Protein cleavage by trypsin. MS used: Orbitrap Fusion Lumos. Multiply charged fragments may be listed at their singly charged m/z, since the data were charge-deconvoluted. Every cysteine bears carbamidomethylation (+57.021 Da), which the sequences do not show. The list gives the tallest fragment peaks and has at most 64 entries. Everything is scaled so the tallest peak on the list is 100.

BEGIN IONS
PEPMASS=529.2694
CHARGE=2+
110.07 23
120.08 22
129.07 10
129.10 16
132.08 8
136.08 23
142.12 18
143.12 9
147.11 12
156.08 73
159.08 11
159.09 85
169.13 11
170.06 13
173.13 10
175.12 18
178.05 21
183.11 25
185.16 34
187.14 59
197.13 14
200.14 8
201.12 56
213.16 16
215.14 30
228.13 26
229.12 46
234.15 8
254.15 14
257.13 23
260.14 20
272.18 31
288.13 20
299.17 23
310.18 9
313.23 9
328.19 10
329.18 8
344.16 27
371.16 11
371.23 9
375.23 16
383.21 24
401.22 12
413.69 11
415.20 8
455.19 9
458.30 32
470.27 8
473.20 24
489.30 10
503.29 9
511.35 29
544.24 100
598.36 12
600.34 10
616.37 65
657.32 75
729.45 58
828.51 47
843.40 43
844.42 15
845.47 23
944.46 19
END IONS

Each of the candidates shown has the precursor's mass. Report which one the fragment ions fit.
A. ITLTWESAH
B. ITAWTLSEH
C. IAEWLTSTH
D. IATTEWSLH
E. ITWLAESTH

E, peptide ITWLAESTH. Matched b and y fragment ions: 4 for A, 4 for B, 4 for C, 2 for D and 10 for E.

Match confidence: confident, 99%
Assignments: 110.07 imm H; 156.08 y1; 159.09 imm W; 187.14 a2; 197.13 b2-H2O; 215.14 b2; 257.13 y2; 260.14 internal-TW-CO; 288.13 internal-TW; 344.16 y3; 383.21 b3-H2O; 401.22 b3; 455.19 y4-H2O; 473.20 y4; 544.24 y5; 657.32 y6; 843.40 y7; 944.46 y8